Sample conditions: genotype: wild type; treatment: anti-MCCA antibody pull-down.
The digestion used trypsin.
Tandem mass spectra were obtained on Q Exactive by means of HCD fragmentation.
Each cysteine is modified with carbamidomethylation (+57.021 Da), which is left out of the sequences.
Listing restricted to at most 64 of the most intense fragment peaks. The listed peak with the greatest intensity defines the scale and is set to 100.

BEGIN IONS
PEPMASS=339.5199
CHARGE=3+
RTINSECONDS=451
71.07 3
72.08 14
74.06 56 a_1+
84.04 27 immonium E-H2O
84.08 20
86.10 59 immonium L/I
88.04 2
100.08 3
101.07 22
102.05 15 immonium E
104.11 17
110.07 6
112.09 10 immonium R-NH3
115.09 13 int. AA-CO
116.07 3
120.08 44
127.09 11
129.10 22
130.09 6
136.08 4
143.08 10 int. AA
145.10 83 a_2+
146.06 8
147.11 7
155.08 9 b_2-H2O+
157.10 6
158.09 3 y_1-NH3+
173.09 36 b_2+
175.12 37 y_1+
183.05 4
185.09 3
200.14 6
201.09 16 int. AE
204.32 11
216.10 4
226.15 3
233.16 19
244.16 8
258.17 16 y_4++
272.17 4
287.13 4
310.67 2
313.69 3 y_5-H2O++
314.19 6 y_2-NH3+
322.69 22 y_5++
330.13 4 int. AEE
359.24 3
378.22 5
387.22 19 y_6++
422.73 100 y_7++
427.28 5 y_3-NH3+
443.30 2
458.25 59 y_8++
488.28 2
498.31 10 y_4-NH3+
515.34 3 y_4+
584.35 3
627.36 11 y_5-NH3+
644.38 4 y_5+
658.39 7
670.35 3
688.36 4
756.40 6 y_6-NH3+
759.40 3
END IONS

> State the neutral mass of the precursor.
Computed: 1015.538 Da. Method: (m/z − 1.00728) × 3.

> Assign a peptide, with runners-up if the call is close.
#1 TAAEEALRR, secure, 99%